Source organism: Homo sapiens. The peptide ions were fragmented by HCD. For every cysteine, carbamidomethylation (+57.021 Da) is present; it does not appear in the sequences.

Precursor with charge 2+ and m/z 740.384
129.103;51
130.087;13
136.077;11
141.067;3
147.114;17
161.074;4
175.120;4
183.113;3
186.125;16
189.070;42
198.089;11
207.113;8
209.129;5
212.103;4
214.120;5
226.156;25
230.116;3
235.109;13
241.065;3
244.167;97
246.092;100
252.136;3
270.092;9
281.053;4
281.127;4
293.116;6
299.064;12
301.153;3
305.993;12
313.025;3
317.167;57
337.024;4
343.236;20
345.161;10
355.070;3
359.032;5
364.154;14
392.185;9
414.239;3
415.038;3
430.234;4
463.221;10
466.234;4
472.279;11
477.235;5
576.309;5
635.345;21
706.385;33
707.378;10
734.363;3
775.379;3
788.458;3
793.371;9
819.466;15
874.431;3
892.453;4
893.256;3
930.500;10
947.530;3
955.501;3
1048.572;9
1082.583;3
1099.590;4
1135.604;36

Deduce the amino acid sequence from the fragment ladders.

The 2+ precursor at m/z 740.384 corresponds to a neutral mass of 1478.753 Da.

With water plus a proton (19.018) as the starting point, the y ladder from the C-terminus reads:
y1 147.114: +128.096 = K
y2 244.167: +97.053 = P
y3 343.236: +99.069 = V
y4 472.279: +129.043 = E
y5 635.345: +163.066 = Y
y6 706.385: +71.040 = A
y7 819.466: +113.081 = L/I
y8 947.530: +128.064 = Q
y9 1048.572: +101.042 = T
y10 1135.604: +87.032 = S
From the last y ion to the whole peptide (MH+): 344.16 = an unresolved gap

b ladder from the N-terminus, baseline proton = 1.007:
b2 189.070: +188.063 = a mass that would fit G + M, or S + T
b3 246.092: +57.022 = G
b4 345.161: +99.069 = V

Reading, N- to C-terminus: [188.063]GVSTQLAYEVPK (unresolved stretches are given as masses). Read L as L or I.

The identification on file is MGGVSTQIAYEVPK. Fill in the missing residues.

MG accounts for the 188.063 gap (calc. 188.062).
The peptide's calculated mass is 1478.744 Da.

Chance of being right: 99%
Peaks accounted for: 246.09 = b3 | 244.17 = y2 | 317.17 = a4 | 129.10 = y1-H2O | 189.07 = b2 | 1135.60 = y10 | 706.39 = y6 | 226.16 = y2-H2O | 635.35 = y5 | 343.24 = y3 | 147.11 = y1 | 819.47 = y7 | 364.15 = AYE internal | 130.09 = y1-NH3 | 235.11 = AY internal | 472.28 = y4 | 136.08 = imm Y | 930.50 = y8-NH3 | 463.22 = AYEV internal | 345.16 = b4 | 1048.57 = y9 | 392.19 = YEV internal | 207.11 = AY-CO internal | 293.12 = YE internal | 214.12 = GGV internal | 477.24 = IAYE internal | 212.10 = TQ-H2O internal | 161.07 = a2 | 430.23 = STQI internal | 301.15 = GGVS internal | 947.53 = y8 | 230.12 = TQ internal | 414.24 = TQIA internal